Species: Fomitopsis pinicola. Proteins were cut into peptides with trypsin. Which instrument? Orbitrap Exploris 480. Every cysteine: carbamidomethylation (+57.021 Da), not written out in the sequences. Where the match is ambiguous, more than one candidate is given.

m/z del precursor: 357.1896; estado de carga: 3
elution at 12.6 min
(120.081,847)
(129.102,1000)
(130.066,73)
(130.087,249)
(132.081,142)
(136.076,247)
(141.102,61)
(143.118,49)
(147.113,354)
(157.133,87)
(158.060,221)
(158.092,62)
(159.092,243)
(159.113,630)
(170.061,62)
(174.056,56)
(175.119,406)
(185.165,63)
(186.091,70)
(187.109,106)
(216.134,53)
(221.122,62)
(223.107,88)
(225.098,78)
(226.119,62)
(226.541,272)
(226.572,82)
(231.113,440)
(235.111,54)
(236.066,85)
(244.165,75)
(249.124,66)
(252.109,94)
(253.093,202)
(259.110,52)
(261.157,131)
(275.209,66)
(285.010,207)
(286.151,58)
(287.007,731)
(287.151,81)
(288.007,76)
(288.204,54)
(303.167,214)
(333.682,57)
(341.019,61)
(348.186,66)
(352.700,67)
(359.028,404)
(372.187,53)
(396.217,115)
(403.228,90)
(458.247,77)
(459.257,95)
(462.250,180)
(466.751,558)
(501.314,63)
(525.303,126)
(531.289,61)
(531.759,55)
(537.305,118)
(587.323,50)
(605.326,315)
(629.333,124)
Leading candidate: HFRPEVER, good
Modifications: none
Chemical formula: C47H72N16O13
Calculated monoisotopic mass: 1068.5465 Da
Explained intensity: 20%
Bonds covered: 4 of 7
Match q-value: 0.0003
Protein: NADH dehydrogenase [ubiquinone] flavoprotein 1, mitochondrial (FOMPIDRAFT_1026132, S8DMC4)
Observed mass: 1068.547 Da
Order taken from the database: F2-R3, P4-E5, V6-E7
Interpreted peaks: {"y1": 175.119, "y3": 403.228, "y5": 629.333, "y7^2": 466.751, "b3^2": 221.122, "y1-NH3": 158.092, "y2-H2O": 286.151, "imm. F": 120.081}